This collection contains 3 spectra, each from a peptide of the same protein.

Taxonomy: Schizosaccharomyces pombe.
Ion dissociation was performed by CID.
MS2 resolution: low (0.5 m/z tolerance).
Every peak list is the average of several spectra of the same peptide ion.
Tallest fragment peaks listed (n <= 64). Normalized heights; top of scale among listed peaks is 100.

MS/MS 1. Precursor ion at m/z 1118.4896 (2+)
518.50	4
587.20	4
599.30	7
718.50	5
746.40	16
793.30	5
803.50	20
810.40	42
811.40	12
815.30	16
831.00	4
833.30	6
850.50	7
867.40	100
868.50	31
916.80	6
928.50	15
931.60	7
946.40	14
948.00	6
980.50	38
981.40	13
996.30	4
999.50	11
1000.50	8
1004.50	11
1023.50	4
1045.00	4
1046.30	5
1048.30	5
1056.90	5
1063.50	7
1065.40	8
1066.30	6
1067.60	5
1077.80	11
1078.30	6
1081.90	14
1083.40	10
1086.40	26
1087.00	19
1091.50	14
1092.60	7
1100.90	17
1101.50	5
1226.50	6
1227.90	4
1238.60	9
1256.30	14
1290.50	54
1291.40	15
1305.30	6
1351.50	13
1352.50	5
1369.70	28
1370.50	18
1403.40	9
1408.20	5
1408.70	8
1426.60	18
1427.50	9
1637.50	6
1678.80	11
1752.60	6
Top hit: LDLSEC(+57.02)DIYM(+15.99)LGPNNYM(+15.99)R (almost certain, 99%)
Explained peaks: 599.30 [y4], 810.40 [y6], 867.40 [y7], 980.50 [y8], 1290.50 [y10], 1678.80 [y13], 948.00 [y15(2+)], 1004.50 [y16(2+)], 718.50 [b6], 833.30 [b7], 946.40 [b8], 1369.70 [b11], 1426.60 [b12], 793.30 [y6-NH3], 850.50 [y7-NH3], 831.00 [y13-H2O(2+)], 815.30 [b7-H2O], 928.50 [b8-H2O], 1091.50 [b9-H2O], 1238.60 [b10-H2O], 1351.50 [b11-H2O], 1408.70 [b12-H2O], 811.40 [y6 isotope], 868.50 [y7 isotope], 981.40 [y8 isotope], 1092.60 [b9-H2O isotope], 1291.40 [y10 isotope], 1352.50 [b11-H2O isotope], 1370.50 [b11 isotope], 1427.50 [b12 isotope]

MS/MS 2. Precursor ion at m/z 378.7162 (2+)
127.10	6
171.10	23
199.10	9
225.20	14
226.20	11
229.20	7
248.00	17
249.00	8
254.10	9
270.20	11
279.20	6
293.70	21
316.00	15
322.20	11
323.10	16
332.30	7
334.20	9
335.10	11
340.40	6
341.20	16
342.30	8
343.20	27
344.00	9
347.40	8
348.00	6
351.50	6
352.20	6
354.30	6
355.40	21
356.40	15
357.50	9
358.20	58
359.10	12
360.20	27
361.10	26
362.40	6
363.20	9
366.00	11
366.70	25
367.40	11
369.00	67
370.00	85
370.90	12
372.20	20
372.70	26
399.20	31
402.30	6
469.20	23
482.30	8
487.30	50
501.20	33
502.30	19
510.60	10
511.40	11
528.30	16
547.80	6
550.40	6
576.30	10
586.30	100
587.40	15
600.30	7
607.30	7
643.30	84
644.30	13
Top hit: LGVEPNK (highly likely, 95%)
Explained peaks: 358.20 [y3], 487.30 [y4], 586.30 [y5], 293.70 [y5(2+)], 643.30 [y6], 322.20 [y6(2+)], 171.10 [b2], 270.20 [b3], 399.20 [b4], 341.20 [y3-NH3], 469.20 [y4-H2O], 370.00 [p-H2O(2+)], 359.10 [y3 isotope], 587.40 [y5 isotope], 644.30 [y6 isotope]

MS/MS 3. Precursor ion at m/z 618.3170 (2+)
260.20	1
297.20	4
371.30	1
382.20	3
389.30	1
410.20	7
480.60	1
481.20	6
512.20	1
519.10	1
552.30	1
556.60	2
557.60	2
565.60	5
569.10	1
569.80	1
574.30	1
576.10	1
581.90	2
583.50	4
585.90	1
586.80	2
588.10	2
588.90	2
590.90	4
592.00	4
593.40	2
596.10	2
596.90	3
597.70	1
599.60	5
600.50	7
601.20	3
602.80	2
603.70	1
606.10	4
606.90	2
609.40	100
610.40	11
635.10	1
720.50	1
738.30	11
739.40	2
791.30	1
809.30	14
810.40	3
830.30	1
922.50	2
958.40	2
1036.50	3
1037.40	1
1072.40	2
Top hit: QANLAEGYEIK (almost certain, 99%)
Explained peaks: 738.30 [y6], 809.30 [y7], 922.50 [y8], 1036.50 [y9], 297.20 [b3-NH3], 410.20 [b4-NH3], 481.20 [b5-NH3], 739.40 [y6 isotope], 810.40 [y7 isotope], 1037.40 [y9 isotope]

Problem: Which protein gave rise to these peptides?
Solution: Flavohemoprotein (SPAC869.02c, Q9URY5).

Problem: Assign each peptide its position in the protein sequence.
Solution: QANLAEGYEIK (19-29), LDLSECDIYMLGPNNYMR (384-401), LGVEPNK (410-416).

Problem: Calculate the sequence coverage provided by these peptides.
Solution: Covered: 36 of 427 residues = 8%.